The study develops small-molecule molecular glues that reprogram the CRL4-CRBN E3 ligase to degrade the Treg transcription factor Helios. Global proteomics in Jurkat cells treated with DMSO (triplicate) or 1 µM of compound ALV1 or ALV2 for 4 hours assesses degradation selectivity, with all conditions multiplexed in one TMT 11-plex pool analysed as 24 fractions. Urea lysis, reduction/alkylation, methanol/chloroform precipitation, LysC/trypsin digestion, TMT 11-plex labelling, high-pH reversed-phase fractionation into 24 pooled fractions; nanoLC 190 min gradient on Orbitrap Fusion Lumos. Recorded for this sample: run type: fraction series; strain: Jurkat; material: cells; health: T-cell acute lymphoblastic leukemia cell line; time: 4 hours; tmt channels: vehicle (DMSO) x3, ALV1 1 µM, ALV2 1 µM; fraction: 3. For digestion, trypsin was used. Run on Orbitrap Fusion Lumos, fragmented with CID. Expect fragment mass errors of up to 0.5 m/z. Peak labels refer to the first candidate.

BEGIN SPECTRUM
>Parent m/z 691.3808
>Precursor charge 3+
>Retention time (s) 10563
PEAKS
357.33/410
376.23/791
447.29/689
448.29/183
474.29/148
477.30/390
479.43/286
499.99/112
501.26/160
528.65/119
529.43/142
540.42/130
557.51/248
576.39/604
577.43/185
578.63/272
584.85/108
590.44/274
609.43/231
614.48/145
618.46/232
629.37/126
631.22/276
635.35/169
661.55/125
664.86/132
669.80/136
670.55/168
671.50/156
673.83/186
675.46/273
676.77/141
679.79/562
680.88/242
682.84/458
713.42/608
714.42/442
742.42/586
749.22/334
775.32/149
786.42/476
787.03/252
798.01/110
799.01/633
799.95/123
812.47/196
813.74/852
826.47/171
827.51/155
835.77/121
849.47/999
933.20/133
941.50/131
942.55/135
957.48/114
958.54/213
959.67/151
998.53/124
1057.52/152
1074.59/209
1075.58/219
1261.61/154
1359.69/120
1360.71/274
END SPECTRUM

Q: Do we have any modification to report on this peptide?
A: Yes, it carries a TMT 6/10/11-plex tag on the N-terminus and a TMT 6/10/11-plex tag on K13.

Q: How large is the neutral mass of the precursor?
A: 2071.121 Da. Working: subtract the proton mass 1.00728 from the m/z, then multiply by 3.

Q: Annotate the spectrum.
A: 357.33 -> y4++; 376.23 -> y1; 447.29 -> y2; 448.29 -> y2 isotope; 479.43 -> b6-H2O++; 499.99 -> y6++; 576.39 -> y3; 577.43 -> y3 isotope; 631.22 -> b8++; 713.42 -> y4; 742.42 -> y10++; 749.22 -> b10++; 775.32 -> b4; 812.47 -> y5; 813.74 -> b11++; 957.48 -> b6-H2O; 998.53 -> y6; 1074.59 -> b7; 1359.69 -> b9

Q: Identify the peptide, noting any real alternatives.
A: [TMT6plex]-EETWLSVWVHEAK[TMT6plex] (99%)

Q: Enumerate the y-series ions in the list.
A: y1, y2, y3, y4, y5, y6 and y10.